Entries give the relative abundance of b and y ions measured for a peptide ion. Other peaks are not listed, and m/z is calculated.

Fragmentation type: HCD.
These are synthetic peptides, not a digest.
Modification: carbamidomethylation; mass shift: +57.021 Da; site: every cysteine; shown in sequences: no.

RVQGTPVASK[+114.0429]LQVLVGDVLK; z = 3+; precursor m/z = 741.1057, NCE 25
BEGIN PEAKS
- 147.113 = 0.18 "y1"
- 260.197 = 0.14 "y2"
- 320.182 = 0.08 "b6²⁺"
- 359.265 = 0.13 "y3"
- 384.235 = 0.10 "b3"
- 531.314 = 0.51 "y5"
- 542.305 = 0.55 "b5"
- 569.820 = 0.25 "b10²⁺"
- 626.362 = 0.56 "b11²⁺"
- 630.382 = 0.44 "y6"
- 663.411 = 0.17 "y11²⁺"
- 690.391 = 0.41 "b12²⁺"
- 706.927 = 0.32 "y12²⁺"
- 738.426 = 0.55 "b7"
- 739.926 = 0.70 "b13²⁺"
- 742.446 = 0.20 "y13²⁺"
- 743.466 = 0.81 "y7"
- 796.468 = 0.36 "b14²⁺"
- 809.463 = 0.85 "b8"
- 840.506 = 0.13 "y15²⁺"
- 842.535 = 0.54 "y8"
- 846.002 = 0.44 "b15²⁺"
- 896.495 = 0.42 "b9"
- 932.026 = 0.16 "b17²⁺"
- 970.593 = 1.00 "y9"
- 981.560 = 0.30 "b18²⁺"
- 1038.102 = 0.14 "b19²⁺"
- 1083.677 = 0.59 "y10"
END PEAKS

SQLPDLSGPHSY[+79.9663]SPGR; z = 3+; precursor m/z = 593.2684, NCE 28
BEGIN PEAKS
- 175.119 = 0.01 "y1"
- 216.098 = 0.41 "b2"
- 329.182 = 0.08 "b3"
- 416.225 = 0.01 "y4"
- 490.703 = 0.02 "y8²⁺"
- 519.214 = 0.03 "y9²⁺"
- 562.730 = 0.06 "y10²⁺"
- 619.272 = 0.12 "y11²⁺"
- 659.255 = 0.02 "y5"
- 676.785 = 0.08 "y12²⁺"
- 681.790 = 0.02 "b12²⁺"
- 725.312 = 1.00 "y13²⁺"
- 746.287 = 0.04 "y6"
- 781.854 = 0.30 "y14²⁺"
- 883.346 = 0.01 "y7"
- 980.399 = 0.03 "y8"
- 1037.420 = 0.03 "y9"
- 1124.452 = 0.02 "y10"
END PEAKS

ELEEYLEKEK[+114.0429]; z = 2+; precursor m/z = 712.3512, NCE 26
BEGIN PEAKS
- 243.134 = 0.34 "b2"
- 261.156 = 0.35 "y1"
- 372.177 = 0.31 "b3"
- 390.198 = 0.17 "y2"
- 462.245 = 0.05 "y6²⁺"
- 501.219 = 0.20 "b4"
- 517.756 = 0.03 "b8²⁺"
- 518.293 = 0.48 "y3"
- 526.767 = 0.04 "y7²⁺"
- 582.277 = 0.12 "b9²⁺"
- 591.288 = 0.22 "y8²⁺"
- 647.336 = 0.83 "y4"
- 647.830 = 0.07 "y9²⁺"
- 664.282 = 0.25 "b5"
- 760.420 = 1.00 "y5"
- 777.367 = 0.16 "b6"
- 906.409 = 0.10 "b7"
- 923.483 = 0.92 "y6"
- 1034.504 = 0.13 "b8"
- 1052.526 = 0.57 "y7"
- 1163.547 = 0.27 "b9"
- 1181.568 = 0.53 "y8"
END PEAKS

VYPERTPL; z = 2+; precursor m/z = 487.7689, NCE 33
BEGIN PEAKS
- 132.102 = 0.01 "y1"
- 229.155 = 0.05 "y2"
- 263.139 = 0.06 "b2"
- 356.703 = 0.61 "y6²⁺"
- 438.235 = 0.02 "y7²⁺"
- 486.303 = 0.07 "y4"
- 615.346 = 0.17 "y5"
- 712.399 = 1.00 "y6"
- 875.462 = 0.02 "y7"
END PEAKS

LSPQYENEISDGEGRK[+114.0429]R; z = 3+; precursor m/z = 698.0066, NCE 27
BEGIN PEAKS
- 201.123 = 0.15 "b2"
- 408.725 = 0.19 "y6²⁺"
- 509.755 = 0.04 "y8²⁺"
- 566.297 = 0.07 "y9²⁺"
- 687.840 = 0.19 "y11²⁺"
- 752.361 = 0.30 "y12²⁺"
- 816.443 = 0.07 "y6"
- 833.893 = 1.00 "y13²⁺"
- 897.922 = 0.30 "y14²⁺"
- 946.448 = 0.63 "y15²⁺"
- 989.964 = 0.07 "y16²⁺"
END PEAKS